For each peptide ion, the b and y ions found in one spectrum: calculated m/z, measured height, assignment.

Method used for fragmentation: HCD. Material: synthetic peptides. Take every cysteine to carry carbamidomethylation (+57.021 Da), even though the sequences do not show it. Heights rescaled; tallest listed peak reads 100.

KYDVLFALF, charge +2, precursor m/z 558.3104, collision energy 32
166.086:95 y1
279.170:30 y2
383.710:3 b6++
407.193:5 b3
419.229:1 b7++
506.261:9 b4
619.345:40 b5
766.413:50 b6
837.451:100 b7
950.535:22 b8

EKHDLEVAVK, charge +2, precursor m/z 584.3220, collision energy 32
147.113:65 y1
246.181:37 y2
258.145:10 b2
317.218:20 y3
395.204:5 b3
416.287:11 y4
426.217:5 b7++
455.753:100 y8++
461.735:9 b8++
510.231:6 b4
519.801:13 y9++
545.329:6 y5
623.315:3 b5
658.413:17 y6
752.357:9 b6
773.440:31 y7
851.426:6 b7
910.499:46 y8
922.463:25 b8
1021.531:10 b9

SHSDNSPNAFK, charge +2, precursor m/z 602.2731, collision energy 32
147.113:17 y1
225.098:100 b2
294.181:17 y2
312.130:9 b3
365.218:6 y3
420.168:3 b8++
427.157:5 b4
455.686:4 b9++
479.261:3 y4
541.200:3 b5
558.757:19 y10++
576.314:18 y5
628.232:10 b6
663.346:6 y6
777.389:10 y7
839.328:8 b8
892.416:19 y8
910.365:13 b9
979.448:70 y9
1057.433:2 b10

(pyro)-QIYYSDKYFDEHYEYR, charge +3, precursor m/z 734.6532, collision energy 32
175.119:20 y1
225.123:6 b2
338.182:71 y2
384.177:40 y5++
388.187:33 b3
448.698:22 y6++
467.225:34 y3
506.212:11 y7++
551.250:19 b4
579.746:14 y8++
630.288:100 y4
638.282:6 b5
661.278:31 y9++
725.325:35 y10++
767.347:35 y5
782.839:18 y11++
786.836:7 b12++
826.355:68 y12++
896.390:30 y6
907.886:40 y13++
989.418:7 y14++
1011.417:36 y7
1044.467:6 b8
1158.485:42 y8
1321.548:29 y9
1435.605:3 b11

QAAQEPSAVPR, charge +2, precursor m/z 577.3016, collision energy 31
175.119:3 y1
200.103:21 b2
271.140:16 b3
272.172:21 y2
313.685:6 y6++
371.240:5 y3
399.199:3 b4
442.277:3 y4
528.241:4 b5
529.309:4 y5
626.362:100 y6
755.405:25 y7
883.463:18 y8
954.500:30 y9
1025.537:4 y10